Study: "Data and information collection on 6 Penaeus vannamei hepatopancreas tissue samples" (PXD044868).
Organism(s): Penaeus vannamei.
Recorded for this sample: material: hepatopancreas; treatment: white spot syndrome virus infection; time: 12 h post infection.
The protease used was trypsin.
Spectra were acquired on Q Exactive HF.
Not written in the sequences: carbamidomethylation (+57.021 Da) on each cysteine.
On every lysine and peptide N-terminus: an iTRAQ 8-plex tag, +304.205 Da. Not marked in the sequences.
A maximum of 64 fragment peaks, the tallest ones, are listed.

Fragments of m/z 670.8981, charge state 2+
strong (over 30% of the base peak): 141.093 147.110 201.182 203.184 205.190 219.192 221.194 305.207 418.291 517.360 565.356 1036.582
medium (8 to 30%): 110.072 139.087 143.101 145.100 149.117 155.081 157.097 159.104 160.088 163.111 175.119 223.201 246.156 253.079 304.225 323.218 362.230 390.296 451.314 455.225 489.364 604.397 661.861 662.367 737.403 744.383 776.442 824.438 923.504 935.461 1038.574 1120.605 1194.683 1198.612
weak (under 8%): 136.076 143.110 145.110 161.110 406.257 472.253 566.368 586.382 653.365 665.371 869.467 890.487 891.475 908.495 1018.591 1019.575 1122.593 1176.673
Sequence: LVSGDNK
Confidence: 98%
Other possibilities: -
Formula: C44[13C]14H101N15[15N]2O18
Share of listed intensity explained: 27%
Cleavages seen: 5 of 6
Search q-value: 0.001
Organism: Penaeus vannamei
Precursor neutral mass: 1339.782 Da
Order not shown by the fragments: G4-D5
Peak assignments:
m/z 418.291: b1
m/z 517.360: b2
m/z 565.356: y2
m/z 824.438: y5
m/z 923.504: y6
m/z 451.314: y1
m/z 776.442: b5
m/z 390.296: a1
m/z 662.367: y3-H2O
m/z 737.403: y4
m/z 604.397: b3
m/z 489.364: a2
m/z 890.487: b6
m/z 586.382: b3-H2O